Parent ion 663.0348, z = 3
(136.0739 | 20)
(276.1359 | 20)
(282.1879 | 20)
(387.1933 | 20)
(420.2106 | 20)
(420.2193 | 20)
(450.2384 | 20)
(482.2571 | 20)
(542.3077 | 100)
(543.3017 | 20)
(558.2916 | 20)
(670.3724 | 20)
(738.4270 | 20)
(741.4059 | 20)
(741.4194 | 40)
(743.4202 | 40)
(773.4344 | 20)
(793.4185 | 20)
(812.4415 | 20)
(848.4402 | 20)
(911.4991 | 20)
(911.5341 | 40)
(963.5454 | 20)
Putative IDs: {"M(+15.99)NALLALYGIVAAQPAAQR": 0.90}
PTMs: oxidation on M1 | Monoisotopic mass: 1986.0721 Da | Error: +5.3 ppm | Bond coverage: 6 of 18 | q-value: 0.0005
Annotated peaks:
  136.07 imm Y
  542.31 y5
  670.37 y6
  741.41 y7
  743.42 b7
  812.44 y8
  911.50 y9

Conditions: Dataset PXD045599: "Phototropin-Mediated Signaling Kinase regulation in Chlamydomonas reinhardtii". Sample from Chlamydomonas reinhardtii. Digested with trypsin. Measurements were performed with TripleTOF 5600 as the instrument.